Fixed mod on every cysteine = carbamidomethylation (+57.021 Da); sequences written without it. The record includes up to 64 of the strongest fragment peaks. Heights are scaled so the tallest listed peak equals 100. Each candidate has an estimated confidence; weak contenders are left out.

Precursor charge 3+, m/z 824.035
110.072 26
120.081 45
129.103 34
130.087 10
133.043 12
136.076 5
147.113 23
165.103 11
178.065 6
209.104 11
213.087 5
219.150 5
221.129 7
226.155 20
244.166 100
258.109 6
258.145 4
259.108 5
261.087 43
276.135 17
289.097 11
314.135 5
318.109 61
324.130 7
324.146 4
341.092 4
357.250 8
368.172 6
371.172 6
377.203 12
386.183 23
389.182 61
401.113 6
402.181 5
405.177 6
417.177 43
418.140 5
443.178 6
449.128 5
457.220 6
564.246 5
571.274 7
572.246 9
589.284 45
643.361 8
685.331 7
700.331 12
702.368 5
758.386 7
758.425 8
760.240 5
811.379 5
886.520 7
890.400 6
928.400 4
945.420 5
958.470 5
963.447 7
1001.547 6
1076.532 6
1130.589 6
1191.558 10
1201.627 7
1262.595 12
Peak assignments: 120.08: imm. F; 129.10: y1-18; 130.09: y1-17; 133.04: imm. C(cam); 136.08: imm. Y; 147.11: y1; 226.16: y2-18; 244.17: y2; 258.11: int. QE; 261.09: b2; 276.14: int. FQ; 289.10: int. CQ; 318.11: b3; 357.25: y3; 389.18: a4; 402.18: int. GACL; 405.18: int. FQE; 417.18: b4; 418.14: int. QEC; 449.13: int. CCQ; 564.25: b5; 758.43: y7; 886.52: y8; 945.42: y16-17^2+; 1001.55: y9; 1130.59: y10; 1201.63: y11
Match: YN[-17.0265]GVFQECCQAEDKGACLLPK 75%

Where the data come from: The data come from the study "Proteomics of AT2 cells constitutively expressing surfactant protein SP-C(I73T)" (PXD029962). The sample originates from Mus musculus. Protease for the digest: trypsin. Tandem mass spectra were obtained on Q Exactive HF by means of HCD fragmentation.